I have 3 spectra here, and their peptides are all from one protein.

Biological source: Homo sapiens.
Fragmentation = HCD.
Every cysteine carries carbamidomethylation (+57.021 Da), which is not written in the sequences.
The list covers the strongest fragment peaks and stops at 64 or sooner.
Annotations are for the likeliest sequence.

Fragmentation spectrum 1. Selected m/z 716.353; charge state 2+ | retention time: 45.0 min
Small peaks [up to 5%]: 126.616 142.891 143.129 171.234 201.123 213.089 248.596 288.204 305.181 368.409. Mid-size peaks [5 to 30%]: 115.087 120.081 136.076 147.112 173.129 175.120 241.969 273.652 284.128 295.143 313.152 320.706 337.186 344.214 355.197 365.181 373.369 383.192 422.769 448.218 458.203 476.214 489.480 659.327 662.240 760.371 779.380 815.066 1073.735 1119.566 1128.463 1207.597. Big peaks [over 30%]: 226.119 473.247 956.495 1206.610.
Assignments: {"y1": 175.12, "y5": 473.25, "y6": 659.33, "y7": 760.37, "y9": 956.50, "y10": 1119.57, "b2": 226.12, "b3": 313.15, "b4": 476.21, "b3-H2O": 295.14, "b4-H2O": 458.20, "a4": 448.22, "VT-CO internal": 173.13, "VT internal": 201.12, "imm. Y": 136.08}
Proposed sequence: PQSYPVTWPGSGR
Certainty: 0.99

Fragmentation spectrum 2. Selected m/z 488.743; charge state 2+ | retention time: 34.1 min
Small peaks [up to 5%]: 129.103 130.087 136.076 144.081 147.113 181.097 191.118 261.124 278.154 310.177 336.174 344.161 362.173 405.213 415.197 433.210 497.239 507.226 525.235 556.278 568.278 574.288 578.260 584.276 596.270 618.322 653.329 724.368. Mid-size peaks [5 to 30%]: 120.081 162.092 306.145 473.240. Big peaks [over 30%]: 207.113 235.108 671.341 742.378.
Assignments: {"y1": 147.11, "y2": 310.18, "y3": 473.24, "y4": 574.29, "y5": 671.34, "y5^2": 336.17, "y6": 742.38, "b2": 235.11, "b3": 306.15, "y1-H2O": 129.10, "y1-NH3": 130.09, "y4-H2O": 556.28, "y5-H2O": 653.33, "y6-H2O": 724.37, "a2": 207.11, "a3": 278.15, "PTY-H2O internal": 344.16, "PTY internal": 362.17, "APTY internal": 433.21, "PTYY internal": 525.24, "imm. F": 120.08, "imm. Y": 136.08}
Proposed sequence: SFAPTYYK
Certainty: 0.99

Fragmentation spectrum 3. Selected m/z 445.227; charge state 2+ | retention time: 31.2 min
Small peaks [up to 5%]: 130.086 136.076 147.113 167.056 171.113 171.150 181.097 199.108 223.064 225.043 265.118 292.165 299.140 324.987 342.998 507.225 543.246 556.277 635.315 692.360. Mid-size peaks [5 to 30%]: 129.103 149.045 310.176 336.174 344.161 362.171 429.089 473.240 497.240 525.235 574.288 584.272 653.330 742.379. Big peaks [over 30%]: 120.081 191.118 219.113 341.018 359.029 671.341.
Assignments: {"y1": 147.11, "y2": 310.18, "y3": 473.24, "y4": 574.29, "y5": 671.34, "y5^2": 336.17, "y6": 742.38, "b2": 219.11, "y1-H2O": 129.10, "y1-NH3": 130.09, "y2-H2O": 292.17, "y4-H2O": 556.28, "y5-H2O": 653.33, "a2": 191.12, "PT-CO internal": 171.11, "PT-H2O internal": 181.10, "PT internal": 199.11, "TY internal": 265.12, "PTY-H2O internal": 344.16, "PTY internal": 362.17, "PTYY internal": 525.24, "imm. F": 120.08, "imm. Y": 136.08}
Proposed sequence: FAPTYYK
Certainty: 0.99

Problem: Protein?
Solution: Protein FAM163A (FAM163A, Q96GL9).

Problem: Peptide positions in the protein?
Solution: SFAPTYYK (123-130), FAPTYYK (124-130), PQSYPVTWPGSGR (142-154).

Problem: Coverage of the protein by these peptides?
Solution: 21 of 167 residues; coverage 13%.